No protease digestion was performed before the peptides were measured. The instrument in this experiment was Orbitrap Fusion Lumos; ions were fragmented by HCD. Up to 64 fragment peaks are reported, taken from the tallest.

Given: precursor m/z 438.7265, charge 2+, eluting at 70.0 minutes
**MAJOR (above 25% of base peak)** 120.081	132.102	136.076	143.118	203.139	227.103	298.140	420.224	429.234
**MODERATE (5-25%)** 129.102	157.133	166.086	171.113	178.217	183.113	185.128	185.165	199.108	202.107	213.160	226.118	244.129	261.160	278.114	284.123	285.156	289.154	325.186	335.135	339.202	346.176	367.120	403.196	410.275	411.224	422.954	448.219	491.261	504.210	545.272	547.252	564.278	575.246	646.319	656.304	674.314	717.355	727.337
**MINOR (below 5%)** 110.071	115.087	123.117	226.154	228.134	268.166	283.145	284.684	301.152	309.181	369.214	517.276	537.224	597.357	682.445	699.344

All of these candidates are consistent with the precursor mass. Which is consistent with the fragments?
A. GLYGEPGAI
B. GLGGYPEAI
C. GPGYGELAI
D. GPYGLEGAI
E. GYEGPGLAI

Selected: B, GLGGYPEAI.

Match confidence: almost certain, 99%
Interpreted peaks:
132.102  y1
203.139  y2
429.234  y4
171.113  b2
228.134  b3
285.156  b4
448.219  b5
545.272  b6
674.314  b7
185.128  y2-H2O
411.224  y4-H2O
656.304  b7-H2O
727.337  b8-H2O
143.118  a2
420.224  a5
517.276  a6
646.319  a7
199.108  int. PE-CO
227.103  int. PE
278.114  int. GGY
298.140  int. PEA
136.076  Y immonium